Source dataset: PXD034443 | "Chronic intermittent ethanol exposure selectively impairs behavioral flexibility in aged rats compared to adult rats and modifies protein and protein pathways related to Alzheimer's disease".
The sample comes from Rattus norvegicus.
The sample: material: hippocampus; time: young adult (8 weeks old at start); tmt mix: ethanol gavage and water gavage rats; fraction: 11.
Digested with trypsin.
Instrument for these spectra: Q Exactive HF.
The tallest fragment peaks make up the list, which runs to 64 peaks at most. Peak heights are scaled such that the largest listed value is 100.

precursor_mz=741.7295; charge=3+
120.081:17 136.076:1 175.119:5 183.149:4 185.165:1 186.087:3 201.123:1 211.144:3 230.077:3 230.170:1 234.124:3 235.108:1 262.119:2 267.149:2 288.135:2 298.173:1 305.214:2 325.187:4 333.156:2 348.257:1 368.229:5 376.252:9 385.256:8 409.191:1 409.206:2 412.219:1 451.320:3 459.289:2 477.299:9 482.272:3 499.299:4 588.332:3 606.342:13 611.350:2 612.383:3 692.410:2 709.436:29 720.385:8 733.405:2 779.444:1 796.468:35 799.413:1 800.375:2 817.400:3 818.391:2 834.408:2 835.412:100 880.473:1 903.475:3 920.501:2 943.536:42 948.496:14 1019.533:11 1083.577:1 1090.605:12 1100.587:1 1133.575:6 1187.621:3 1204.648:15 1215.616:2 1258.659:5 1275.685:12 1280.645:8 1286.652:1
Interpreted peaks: 120.081 -> immonium F, 175.119 -> y1, 183.149 -> internal-PL-CO, 186.087 -> internal-AN, 211.144 -> internal-PL, 230.077 -> internal-ND, 234.124 -> internal-NF-CO, 235.108 -> internal-FS, 262.119 -> internal-NF, 305.214 -> tag ion, 325.187 -> internal-PLN, 333.156 -> internal-ANF, 348.257 -> a1, 368.229 -> y3-NH3, 376.252 -> b1, 385.256 -> y3, 412.219 -> internal-SPLN, 459.289 -> b2-H2O, 477.299 -> b2, 482.272 -> y4-NH3, 499.299 -> y4, 588.332 -> b3-H2O, 606.342 -> b3, 612.383 -> y5, 692.410 -> y6-NH3, 709.436 -> y6, 720.385 -> b4, 779.444 -> y7-NH3, 796.468 -> y7, 817.400 -> b5-H2O, 818.391 -> b5-NH3, 835.412 -> b5, 920.501 -> a6, 943.536 -> y8, 948.496 -> b6, 1019.533 -> b7, 1090.605 -> y9, 1133.575 -> b8, 1187.621 -> y10-NH3, 1204.648 -> y10, 1258.659 -> y11-NH3, 1275.685 -> y11, 1280.645 -> b9
Hits:
1. [TMTpro]-ATENDIANFFSPLNPIR (0.99)
Modifications: a TMTpro tag on the N-terminus
Formula: C94[13C]7H156N24[15N]2O30
Calculated mass: 2222.1656 Da
Error: +0.5 ppm
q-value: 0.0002